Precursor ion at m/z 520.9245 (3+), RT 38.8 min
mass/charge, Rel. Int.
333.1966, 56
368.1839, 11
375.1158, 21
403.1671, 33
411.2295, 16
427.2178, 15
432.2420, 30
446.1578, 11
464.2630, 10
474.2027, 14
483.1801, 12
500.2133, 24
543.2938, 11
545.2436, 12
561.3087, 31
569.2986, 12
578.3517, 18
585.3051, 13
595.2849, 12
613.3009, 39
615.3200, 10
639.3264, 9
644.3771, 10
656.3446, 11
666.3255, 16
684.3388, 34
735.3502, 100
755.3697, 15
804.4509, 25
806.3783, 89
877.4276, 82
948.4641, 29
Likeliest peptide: WSPELAAAC(pam)EVWK - probable
PTMs: propionamide on C9
Molecular formula: C72H105N17O20S
Matched intensity: 76%
Bonds covered: 7 of 12
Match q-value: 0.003
Neutral mass: 1559.752 Da
Assigned peaks:
333.20 → y2+ +WK
561.31 → y4+ +EV
735.35 → y5+ +C(pam)
368.18 → y5++
806.38 → y6+ +A
877.43 → y7+ +A
948.46 → y8+ +A
500.21 → b4+
613.30 → b5+ +L
684.34 → b6+ +A
755.37 → b7+ +A
543.29 → y4-H2O+
595.28 → b5-H2O+
666.33 → b6-H2O+
585.31 → a5+
656.34 → a6+
403.17 → internal C(pam)EV
427.22 → internal SPEL
474.20 → internal AC(pam)EV

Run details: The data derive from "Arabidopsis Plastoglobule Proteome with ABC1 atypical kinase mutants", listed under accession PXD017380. The biological material was derived from Arabidopsis thaliana. Recorded for this sample: strain: Col-0; time: 2.5 weeks growth; medium: soil, 16 hour photoperiod. The proteins had been digested by trypsin. What were the spectra measured on? Q Exactive.